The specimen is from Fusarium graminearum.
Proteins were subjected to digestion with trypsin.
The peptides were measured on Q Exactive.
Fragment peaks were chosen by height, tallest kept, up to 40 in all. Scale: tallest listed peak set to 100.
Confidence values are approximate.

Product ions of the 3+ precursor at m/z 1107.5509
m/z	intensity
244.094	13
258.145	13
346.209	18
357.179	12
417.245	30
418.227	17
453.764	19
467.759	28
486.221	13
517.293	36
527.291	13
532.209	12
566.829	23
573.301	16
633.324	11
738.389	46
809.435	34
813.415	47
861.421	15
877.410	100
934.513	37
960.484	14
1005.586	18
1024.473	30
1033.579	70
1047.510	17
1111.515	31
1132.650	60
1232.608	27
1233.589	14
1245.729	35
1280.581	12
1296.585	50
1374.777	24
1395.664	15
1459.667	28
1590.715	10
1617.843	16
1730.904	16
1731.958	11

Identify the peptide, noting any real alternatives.
AAIRDPNPVVVLENELMYGQSFPM[+15.9949]SEAAQK
Confidence: 99%

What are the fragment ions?
877.41  y8
1033.58  b10
1132.65  b11
1296.59  y12
813.42  y8-CH4SO
738.39  b7
934.51  b9
517.29  b10²⁺
1245.73  b12
809.44  b15²⁺
1111.52  y10
1024.47  y9
417.25  y4
1459.67  y13
467.76  b9²⁺
1374.78  b13
566.83  b11²⁺
1005.59  a10
346.21  y3
1047.51  y10-CH4SO
418.23  b8²⁺
1617.84  b15
1395.66  y13-CH4SO
960.48  y9-CH4SO
258.15  y2-NH3
486.22  internal-LENE
527.29  b5
244.09  internal-EN
532.21  internal-PM[+15.9949]SEA
357.18  internal-LEN
633.32  y6

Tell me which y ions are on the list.
y3, y4, y6, y8, y9, y10, y12 and y13.

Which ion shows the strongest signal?
What appears at m/z 877.410 is y8, namely the last 8 residues (PMSEAAQK), charge 1+.

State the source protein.
pyruvate dehydrogenase (acetyl-transferring) (FUG_LOCUS540531, A0A4U9F3K9, Gibberella zeae), residues 216 to 245 (shared; other genes: 1).